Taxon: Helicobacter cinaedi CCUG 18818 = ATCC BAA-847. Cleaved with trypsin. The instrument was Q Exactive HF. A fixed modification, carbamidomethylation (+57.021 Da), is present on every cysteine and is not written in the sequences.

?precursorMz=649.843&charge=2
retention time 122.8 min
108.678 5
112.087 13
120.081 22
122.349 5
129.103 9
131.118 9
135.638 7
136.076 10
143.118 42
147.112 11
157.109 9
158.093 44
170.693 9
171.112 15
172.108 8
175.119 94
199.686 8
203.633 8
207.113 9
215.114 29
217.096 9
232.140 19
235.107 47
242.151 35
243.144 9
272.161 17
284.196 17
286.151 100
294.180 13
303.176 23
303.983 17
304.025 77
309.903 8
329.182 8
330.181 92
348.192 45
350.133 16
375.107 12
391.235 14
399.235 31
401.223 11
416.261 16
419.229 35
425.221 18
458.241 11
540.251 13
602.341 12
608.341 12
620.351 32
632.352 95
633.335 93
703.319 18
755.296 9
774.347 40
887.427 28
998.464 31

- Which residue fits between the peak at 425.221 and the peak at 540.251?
  Taking the difference yields 115.030, in agreement with aspartate (D), residue mass 115.027.

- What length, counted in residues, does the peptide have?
  Number of residues: 11.

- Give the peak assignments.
  147.112 -> y1 +K; 294.180 -> y2 +F; 425.221 -> y3 +M; 540.251 -> y4 +D; 703.319 -> y5 +Y; 774.347 -> y6 +A; 887.427 -> y7 +I; 171.112 -> b2 +GI; 284.196 -> b3 +L; 129.103 -> y1-H2O; 998.464 -> y8-NH3; 143.118 -> a2; 120.081 -> imm. F; 136.076 -> imm. Y

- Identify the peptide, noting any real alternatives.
  GILQIAYDMFK - 99%

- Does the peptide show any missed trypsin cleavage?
  None.

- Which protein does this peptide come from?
  UvrABC system protein A (uvrA, A0AAI8MLP9), residues 370 to 380.